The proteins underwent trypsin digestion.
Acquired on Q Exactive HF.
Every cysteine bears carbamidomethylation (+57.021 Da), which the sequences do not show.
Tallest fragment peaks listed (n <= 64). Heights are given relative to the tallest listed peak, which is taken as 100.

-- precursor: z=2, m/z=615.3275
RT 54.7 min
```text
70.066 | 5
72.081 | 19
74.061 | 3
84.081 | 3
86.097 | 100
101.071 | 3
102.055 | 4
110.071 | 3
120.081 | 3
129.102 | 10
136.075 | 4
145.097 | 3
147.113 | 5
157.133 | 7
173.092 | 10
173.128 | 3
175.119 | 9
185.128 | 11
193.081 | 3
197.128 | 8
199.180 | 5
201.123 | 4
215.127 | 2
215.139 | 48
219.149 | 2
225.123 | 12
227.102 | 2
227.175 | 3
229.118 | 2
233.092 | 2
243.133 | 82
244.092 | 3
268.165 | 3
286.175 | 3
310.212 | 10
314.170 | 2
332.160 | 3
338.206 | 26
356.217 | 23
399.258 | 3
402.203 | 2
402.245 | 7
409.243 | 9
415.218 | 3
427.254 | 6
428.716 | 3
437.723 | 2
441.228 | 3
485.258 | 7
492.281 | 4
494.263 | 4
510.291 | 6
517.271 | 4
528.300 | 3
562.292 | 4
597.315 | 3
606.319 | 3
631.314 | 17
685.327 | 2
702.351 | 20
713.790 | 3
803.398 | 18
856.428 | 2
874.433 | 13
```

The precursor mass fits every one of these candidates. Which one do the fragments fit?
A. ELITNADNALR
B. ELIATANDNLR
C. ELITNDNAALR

B, ELIATANDNLR.

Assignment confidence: firm, 99%
What each peak is:
175.12	y1+
402.25	y3+
517.27	y4+
631.31	y5+
702.35	y6+
803.40	y7+
402.20	y7++
874.43	y8+
437.72	y8++
494.26	y9++
243.13	b2+
356.22	b3+
427.25	b4+
528.30	b5+
685.33	y6-NH3+
856.43	y8-H2O+
428.72	y8-H2O++
485.26	y9-H2O++
225.12	b2-H2O+
338.21	b3-H2O+
409.24	b4-H2O+
510.29	b5-H2O+
102.06	a1+
215.14	a2+
399.26	a4+
606.32	parent-H2O++
145.10	int. AT-CO
157.13	int. IA-CO
173.09	int. AT
185.13	int. IA
199.18	int. LI-CO
227.18	int. LI
268.17	int. IAT-H2O
286.18	int. IAT
74.06	imm. T
86.10	imm. L/I